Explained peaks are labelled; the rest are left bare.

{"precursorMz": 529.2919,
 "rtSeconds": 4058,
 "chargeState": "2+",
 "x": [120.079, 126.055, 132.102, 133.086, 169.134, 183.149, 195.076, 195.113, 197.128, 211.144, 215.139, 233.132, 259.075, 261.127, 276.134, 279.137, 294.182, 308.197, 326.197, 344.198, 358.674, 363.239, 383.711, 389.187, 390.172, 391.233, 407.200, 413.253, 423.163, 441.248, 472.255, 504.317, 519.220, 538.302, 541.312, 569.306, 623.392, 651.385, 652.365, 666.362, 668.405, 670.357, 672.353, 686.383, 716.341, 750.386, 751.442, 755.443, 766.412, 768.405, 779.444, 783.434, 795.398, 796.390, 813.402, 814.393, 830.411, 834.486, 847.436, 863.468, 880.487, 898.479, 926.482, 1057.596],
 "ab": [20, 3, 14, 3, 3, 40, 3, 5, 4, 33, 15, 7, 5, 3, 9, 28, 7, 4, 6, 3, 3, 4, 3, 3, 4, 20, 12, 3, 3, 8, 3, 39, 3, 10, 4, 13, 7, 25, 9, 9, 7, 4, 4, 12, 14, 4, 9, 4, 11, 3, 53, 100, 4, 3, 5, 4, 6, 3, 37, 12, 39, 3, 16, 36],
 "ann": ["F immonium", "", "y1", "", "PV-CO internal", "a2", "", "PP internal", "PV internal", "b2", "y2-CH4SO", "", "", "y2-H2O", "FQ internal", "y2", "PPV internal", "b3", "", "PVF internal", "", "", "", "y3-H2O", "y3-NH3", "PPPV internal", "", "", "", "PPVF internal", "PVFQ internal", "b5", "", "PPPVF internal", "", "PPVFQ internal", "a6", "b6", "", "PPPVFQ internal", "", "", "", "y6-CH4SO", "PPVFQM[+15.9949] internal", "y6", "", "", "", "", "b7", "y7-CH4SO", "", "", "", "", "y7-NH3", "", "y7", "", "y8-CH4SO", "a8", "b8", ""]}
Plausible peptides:
1. LPPPVFQM[+15.9949]L - 99%
Mods: oxidation on M8 | Monoisotopic mass: 1056.5678 Da | Matched intensity: 77% | Cleavages seen: 6 of 8 | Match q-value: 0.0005 | Protein match: Mitochondrial import receptor subunit TOM20 homolog (TOMM20, Q15388) | Residues: 114-122 | Species: Homo sapiens | Precursor neutral mass: 1056.569 Da

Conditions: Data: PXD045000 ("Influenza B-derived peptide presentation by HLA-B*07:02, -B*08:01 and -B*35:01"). organism=Homo sapiens. Sample details: strain: C1R.B*07:02; material: B-lymphoblastoid cells; genotype: transfected with HLA-B*07:02; treatment: uninfected; extract: HLA class I peptides immunopurified with W6/32 antibody; fraction: pool 2. The workflow contained no protease digestion step. Run on Q Exactive.